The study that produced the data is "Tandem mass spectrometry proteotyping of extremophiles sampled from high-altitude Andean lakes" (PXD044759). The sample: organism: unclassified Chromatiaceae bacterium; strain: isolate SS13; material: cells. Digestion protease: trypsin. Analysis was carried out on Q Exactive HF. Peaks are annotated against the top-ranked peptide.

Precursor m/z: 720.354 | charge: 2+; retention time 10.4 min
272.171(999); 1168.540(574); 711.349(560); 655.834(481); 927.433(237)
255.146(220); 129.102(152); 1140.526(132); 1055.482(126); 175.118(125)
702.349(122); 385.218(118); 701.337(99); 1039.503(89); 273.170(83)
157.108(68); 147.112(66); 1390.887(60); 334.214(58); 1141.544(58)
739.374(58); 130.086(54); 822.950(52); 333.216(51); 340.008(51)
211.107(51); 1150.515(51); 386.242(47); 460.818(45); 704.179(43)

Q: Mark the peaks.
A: 175.118 y1 | 272.171 y2 | 701.337 y5 | 927.433 y7 | 1055.482 y8 | 655.834 y10++ | 385.218 b3 | 739.374 b6 | 1039.503 b8 | 1168.540 b9 | 157.108 y1-H2O | 255.146 y2-NH3 | 211.107 b2-H2O | 711.349 p-H2O++

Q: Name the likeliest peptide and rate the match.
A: EVRQPENWEPR
Assignment confidence: very strong

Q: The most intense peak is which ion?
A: The peak at m/z 272.171 is y2: the last 2 residues (PR), charge 1+.

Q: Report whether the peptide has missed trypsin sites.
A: The count is 1, after R3.